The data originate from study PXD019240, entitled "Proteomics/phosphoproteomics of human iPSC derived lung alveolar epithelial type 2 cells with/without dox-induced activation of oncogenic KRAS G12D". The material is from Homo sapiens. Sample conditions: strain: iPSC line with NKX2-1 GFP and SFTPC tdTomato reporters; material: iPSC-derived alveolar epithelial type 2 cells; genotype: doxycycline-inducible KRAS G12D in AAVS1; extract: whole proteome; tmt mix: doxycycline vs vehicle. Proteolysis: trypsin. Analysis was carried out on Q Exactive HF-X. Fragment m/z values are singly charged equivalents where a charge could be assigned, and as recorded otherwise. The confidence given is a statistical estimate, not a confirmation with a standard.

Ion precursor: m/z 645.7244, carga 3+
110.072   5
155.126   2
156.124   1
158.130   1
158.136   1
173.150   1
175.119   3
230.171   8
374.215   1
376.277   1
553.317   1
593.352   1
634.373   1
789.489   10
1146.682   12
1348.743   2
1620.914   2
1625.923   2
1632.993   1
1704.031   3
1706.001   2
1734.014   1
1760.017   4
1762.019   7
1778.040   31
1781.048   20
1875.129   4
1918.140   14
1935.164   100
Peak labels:
mz,ion
175.119,y(1) +R
374.215,y(4) +AAG
1146.682,y(9)
1348.743,y(11) +SD
789.489,b(3) +(+229.16)-K(+229.16)SD
553.317,b(6)++ +TSQ
1632.993,b(9) +VK(+229.16)A
1704.031,b(10) +A
1935.164,precursor
230.171,cleaved tag
Sequences that fit:
1. (+229.16)-K(+229.16)SDTSQVK(+229.16)AAGR - 0.90
Modified residues: a TMT 6/10/11-plex tag on the N-terminus, a TMT 6/10/11-plex tag on K1 and a TMT 6/10/11-plex tag on K8
Precursor error: -0.2 ppm
Matched intensity: 58%
Backbone bonds with an ion: 7 of 11